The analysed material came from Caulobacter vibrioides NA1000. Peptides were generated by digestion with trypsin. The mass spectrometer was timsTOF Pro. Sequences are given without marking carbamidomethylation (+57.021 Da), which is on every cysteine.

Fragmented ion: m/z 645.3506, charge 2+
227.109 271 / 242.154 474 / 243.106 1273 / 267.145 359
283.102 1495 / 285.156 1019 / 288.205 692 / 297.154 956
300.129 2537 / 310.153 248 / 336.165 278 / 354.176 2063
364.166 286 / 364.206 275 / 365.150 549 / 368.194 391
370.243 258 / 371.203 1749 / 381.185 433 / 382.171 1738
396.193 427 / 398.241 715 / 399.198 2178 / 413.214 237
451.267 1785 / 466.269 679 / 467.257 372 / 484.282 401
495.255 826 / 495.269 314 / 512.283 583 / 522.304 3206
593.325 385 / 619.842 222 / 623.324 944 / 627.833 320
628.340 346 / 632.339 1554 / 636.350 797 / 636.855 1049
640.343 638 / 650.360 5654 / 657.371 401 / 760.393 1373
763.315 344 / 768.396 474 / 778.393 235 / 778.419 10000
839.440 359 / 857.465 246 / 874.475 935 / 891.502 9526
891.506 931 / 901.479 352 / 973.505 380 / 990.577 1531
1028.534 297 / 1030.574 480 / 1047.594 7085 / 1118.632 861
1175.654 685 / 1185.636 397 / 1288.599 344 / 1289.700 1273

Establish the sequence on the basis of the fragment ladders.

Given a precursor m/z of 645.3506 and a charge of 2+, the neutral mass equals 1288.687 Da.

y-ion series, C-terminus onward, starting at 19.018 (water plus a proton):
y2 288.205: +269.187 = a mass that would fit L/I + R
y3 451.267: +163.062 = Y
y4 522.304: +71.037 = A
y5 650.360: +128.056 = Q
y6 778.419: +128.059 = Q
y7 891.506: +113.087 = L/I
y8 990.577: +99.071 = V
y9 1047.594: +57.017 = G
y10 1118.632: +71.038 = A
y11 1175.654: +57.022 = G
Interval from the last y ion to the full peptide (MH+): 114.04 = N

With a proton (1.007) as the starting point, the b ladder from the N-terminus reads:
b 243.106: +242.099 = a mass that would fit N + Q
b 300.129: +57.023 = G
b 399.198: +99.069 = V
b 512.283: +113.085 = L/I
b 640.343: +128.060 = Q
b 768.396: +128.053 = Q
b 839.440: +71.044 = A
Final b -> MH+ less water: 432.24 = a gap (residues unknown)

Putting the steps together: NGAGVLQQAY<gap 269.187>. This is not a full sequence. L = Leu or Ile.

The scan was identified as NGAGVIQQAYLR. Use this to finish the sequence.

269.187: LR, 269.185 by calculation
The peptide's calculated mass is 1288.689 Da.

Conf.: 99%
Fragment ions:
b3 243.11
b4-17 283.10
internal GAGV 285.16
y2 288.21
b4 300.13
a5 371.20
b5-18 381.19
b5-17 382.17
internal GVIQ 398.24
b5 399.20
y3 451.27
b6-17 495.26
b6 512.28
y4 522.30
precursor-18^2 636.35
precursor-18^2 13C 636.86
b7 640.34
y5 650.36
b8 768.40
y6 778.42
b9 839.44
y7-17 874.48
y7 891.51
y8 990.58
y9-17 1030.57
y9 1047.59
y10 1118.63
y11 1175.65
precursor 1289.70